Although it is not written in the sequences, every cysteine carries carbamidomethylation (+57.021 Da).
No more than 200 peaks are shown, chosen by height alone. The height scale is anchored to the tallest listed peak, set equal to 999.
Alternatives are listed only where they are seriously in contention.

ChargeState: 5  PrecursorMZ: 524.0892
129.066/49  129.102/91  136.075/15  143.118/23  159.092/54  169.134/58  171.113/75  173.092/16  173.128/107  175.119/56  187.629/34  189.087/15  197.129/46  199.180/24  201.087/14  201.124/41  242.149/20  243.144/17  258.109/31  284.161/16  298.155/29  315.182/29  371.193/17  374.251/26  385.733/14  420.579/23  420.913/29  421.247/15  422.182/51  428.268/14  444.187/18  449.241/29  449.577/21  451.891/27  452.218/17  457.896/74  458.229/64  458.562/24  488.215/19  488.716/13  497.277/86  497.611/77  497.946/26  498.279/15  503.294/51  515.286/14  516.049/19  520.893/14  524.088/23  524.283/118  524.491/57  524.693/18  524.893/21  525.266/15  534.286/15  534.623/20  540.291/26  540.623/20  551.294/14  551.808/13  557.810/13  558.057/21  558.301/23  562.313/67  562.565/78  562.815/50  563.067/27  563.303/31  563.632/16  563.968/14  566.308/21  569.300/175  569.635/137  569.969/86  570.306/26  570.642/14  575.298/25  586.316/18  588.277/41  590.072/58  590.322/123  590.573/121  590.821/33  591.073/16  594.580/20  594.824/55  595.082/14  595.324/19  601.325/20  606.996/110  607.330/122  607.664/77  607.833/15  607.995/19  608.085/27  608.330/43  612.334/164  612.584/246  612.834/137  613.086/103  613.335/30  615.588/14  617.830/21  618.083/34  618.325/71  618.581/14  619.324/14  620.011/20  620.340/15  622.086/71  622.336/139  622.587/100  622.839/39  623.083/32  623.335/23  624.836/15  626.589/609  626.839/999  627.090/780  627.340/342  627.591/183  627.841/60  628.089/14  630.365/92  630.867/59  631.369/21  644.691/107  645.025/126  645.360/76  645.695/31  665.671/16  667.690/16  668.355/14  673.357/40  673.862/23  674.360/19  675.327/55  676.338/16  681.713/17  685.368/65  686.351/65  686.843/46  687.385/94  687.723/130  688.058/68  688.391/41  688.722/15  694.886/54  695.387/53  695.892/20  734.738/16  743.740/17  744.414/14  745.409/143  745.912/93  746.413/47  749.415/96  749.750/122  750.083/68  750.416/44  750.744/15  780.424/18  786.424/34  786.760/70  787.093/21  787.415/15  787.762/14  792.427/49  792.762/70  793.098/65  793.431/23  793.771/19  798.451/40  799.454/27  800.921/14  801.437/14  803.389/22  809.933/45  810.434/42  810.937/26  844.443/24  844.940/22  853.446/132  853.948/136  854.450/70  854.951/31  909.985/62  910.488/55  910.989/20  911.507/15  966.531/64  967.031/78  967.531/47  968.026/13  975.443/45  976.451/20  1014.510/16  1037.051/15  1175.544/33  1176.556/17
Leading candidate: LGAEWKLLSETEKRPFIDEAKR (confidence 0.99)
Elemental formula: C118H190N32O35 | Monoisotopic mass: 2615.4071 Da | Precursor error: +0.9 ppm | Bond coverage: 15 of 21 | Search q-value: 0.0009 | Protein's organism: Homo sapiens | Order taken from the database: L1-G2, K13-I17, A20-K21
Peaks accounted for:
569.300,y14^3
745.409,y12^2
569.635,y14^3 13C
853.948,y14^2 13C
853.446,y14^2
687.723,y17^3 13C
645.025,y16^3 13C
749.750,y18^3 13C
607.330,y15^3 13C
606.996,y15^3
644.691,y16^3
749.415,y18^3
687.385,y17^3
745.912,y12^2 13C
630.365,y10^2
569.969,y14^3 13C2
497.277,y12^3
967.031,y16^2 13C
607.664,y15^3 13C2
497.611,y12^3 13C
645.360,y16^3 13C2
171.113,b2
618.325,y5
792.762,y19^3 13C
854.450,y14^2 13C2
688.058,y17^3 13C2
750.083,y18^3 13C2
793.098,y19^3 13C2
685.368,b6
966.531,y16^2
909.985,y15^2
630.867,y10^2 13C
175.119,y1
910.488,y15^2 13C
159.092,immonium W
694.886,y11^2
695.387,y11^2 13C
503.294,y4
792.427,y19^3
746.413,y12^2 13C2
967.531,y16^2 13C2
809.933,y13^2
750.416,y18^3 13C3
810.434,y13^2 13C
688.391,y17^3 13C3
798.451,b7
187.629,y3^2
854.951,y14^2 13C3
258.109,GAE internal
645.695,y16^3 13C3
420.913,y10^3 13C
799.454,b7 13C
374.251,y3
497.946,y12^3 13C2
540.291,y13^3
810.937,y13^2 13C2
570.306,y14^3 13C3
844.443,y14-H2O^2
420.579,y10^3
524.088,precursor^5
143.118,a2
793.431,y19^3 13C3
844.940,y14-H2O^2 13C
631.369,y10^2 13C2
910.989,y15^2 13C2
540.623,y13^3 13C
242.149,b3
695.892,y11^2 13C2
607.995,y15^3 13C3
444.187,GAEW internal
243.144,y4-H2O^2
371.193,b4
498.279,y12^3 13C3
421.247,y10^3 13C2
800.921,y13-H2O^2
619.324,y5 13C
428.268,WKL internal
557.810,y9-NH3^2
968.026,y16^2 13C3

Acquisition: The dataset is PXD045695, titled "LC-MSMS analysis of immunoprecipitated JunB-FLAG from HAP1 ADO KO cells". Origin (species): Homo sapiens. Sample conditions: strain: HAP1; material: cells; genotype: ADO knockout, transfected with JUNB-FLAG plasmid; health: chronic myelogenous leukemia derived cell line; treatment: non-targeting control siRNA; dose: 25 nM siRNA; medium: IMDM; extract: JUNB-FLAG immunoprecipitation (Flag-Trap), Arg-C digest. Acquisition details: instrument Orbitrap Eclipse, fragmentation HCD.